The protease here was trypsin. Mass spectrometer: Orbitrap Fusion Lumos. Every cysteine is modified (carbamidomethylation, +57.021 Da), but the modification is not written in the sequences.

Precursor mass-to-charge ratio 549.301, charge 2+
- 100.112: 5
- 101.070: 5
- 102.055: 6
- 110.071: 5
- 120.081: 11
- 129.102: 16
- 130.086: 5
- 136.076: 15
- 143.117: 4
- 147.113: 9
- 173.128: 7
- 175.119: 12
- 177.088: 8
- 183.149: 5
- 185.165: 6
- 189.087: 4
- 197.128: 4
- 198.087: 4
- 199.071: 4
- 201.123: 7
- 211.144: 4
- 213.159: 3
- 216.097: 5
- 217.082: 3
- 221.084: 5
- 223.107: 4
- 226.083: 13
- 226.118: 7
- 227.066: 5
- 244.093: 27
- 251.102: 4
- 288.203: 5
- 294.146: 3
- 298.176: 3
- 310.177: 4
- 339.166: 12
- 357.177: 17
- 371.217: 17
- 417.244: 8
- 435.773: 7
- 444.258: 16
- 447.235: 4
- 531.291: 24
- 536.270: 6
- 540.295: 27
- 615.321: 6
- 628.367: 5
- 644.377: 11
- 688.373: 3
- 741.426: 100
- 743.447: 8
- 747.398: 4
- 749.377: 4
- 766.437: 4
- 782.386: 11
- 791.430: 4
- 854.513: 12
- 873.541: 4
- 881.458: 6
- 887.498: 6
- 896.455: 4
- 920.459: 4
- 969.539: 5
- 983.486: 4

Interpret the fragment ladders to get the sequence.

Precursor at m/z 549.301 and 2+, hence neutral mass 1096.587 Da.

Here is the y series, read from the C-terminus and starting from water plus a proton (19.018):
y1 175.119: +156.101 = R
y 444.258: +269.139 = residues not identified by this step
y 531.291: +87.033 = S
y 644.377: +113.086 = L/I
y 741.426: +97.049 = P
y 854.513: +113.087 = L/I
y 969.539: +115.026 = D
Between the last y ion and the whole peptide (MH+): 128.06 = Q

In the b series, reading runs from the N-terminus and begins at a proton (1.007):
b2 244.093: +243.086 = a gap that fits D + Q, or E + N, or G + W (order open)
b3 357.177: +113.084 = L/I

Result: QDLPLS<gap 269.139>R, incomplete where a mass is shown. Any L could be I.

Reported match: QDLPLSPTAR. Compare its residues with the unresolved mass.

PTA accounts for the 269.139 gap (calc. 269.138).
Its calculated mass is 1096.588 Da, and the precursor gives 1096.587.

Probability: 99%
Fragment ions:
- 101.070: a1
- 173.128: internal LS-CO
- 175.119: y1
- 183.149: internal LP-CO
- 201.123: internal LS
- 211.144: internal LP
- 216.097: a2
- 226.083: b2-H2O
- 227.066: b2-NH3
- 244.093: b2
- 298.176: internal PLS
- 339.166: b3-H2O
- 357.177: b3
- 371.217: y7(2+)
- 444.258: y4
- 531.291: y5
- 540.295: precursor-H2O(2+)
- 644.377: y6
- 741.426: y7
- 854.513: y8
- 969.539: y9